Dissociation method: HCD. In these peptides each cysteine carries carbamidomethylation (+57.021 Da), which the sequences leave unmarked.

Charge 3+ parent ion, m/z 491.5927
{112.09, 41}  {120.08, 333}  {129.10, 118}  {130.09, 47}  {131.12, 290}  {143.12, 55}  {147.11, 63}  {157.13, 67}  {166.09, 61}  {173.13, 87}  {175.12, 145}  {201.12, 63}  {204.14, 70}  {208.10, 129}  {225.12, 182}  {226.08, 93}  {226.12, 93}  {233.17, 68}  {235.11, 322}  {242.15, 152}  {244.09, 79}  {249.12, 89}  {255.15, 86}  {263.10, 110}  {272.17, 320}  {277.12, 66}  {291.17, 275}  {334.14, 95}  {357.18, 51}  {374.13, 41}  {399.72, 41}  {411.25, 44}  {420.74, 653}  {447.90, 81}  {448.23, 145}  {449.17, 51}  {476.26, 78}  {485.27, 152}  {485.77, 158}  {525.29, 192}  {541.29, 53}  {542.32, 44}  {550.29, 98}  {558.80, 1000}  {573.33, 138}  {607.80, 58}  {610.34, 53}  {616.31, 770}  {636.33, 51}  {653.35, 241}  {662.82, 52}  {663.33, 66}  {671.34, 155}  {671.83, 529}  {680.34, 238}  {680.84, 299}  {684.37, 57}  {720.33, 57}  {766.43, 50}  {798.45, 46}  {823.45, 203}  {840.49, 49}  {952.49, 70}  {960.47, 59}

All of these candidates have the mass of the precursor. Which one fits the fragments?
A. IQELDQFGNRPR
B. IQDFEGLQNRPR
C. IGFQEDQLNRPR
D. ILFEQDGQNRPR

B, i.e. IQDFEGLQNRPR.

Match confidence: almost certain
Peak assignments: 558.80 = y(9) 2+, 616.31 = y(10) 2+, 420.74 = y(7) 2+, 671.83 = y(11)-NH3 2+, 120.08 = imm(F), 235.11 = int. DF-CO, 272.17 = y(2), 680.84 = y(11) 2+ isotope, 653.35 = y(5)-NH3, 680.34 = y(11) 2+, 823.45 = y(7)-NH3, 525.29 = y(4)-NH3, 225.12 = b(2)-NH3, 485.77 = y(8) 2+ isotope, 671.34 = y(11)-H2O 2+, 242.15 = b(2), 485.27 = y(8) 2+, 175.12 = y(1), 263.10 = int. DF, 550.29 = y(9)-NH3 2+, 334.14 = int. FEG, 249.12 = int. FE-CO, 255.15 = y(2)-NH3, 244.09 = int. QD, 476.26 = y(8)-H2O 2+, 952.49 = y(8)-NH3, 277.12 = int. FE, 607.80 = y(10)-NH3 2+, 449.17 = int. DFEG, 357.18 = b(3), 766.43 = y(6)-NH3, 840.49 = y(7), 542.32 = y(4), 411.25 = y(3)-NH3, 112.09 = imm(R-NH3)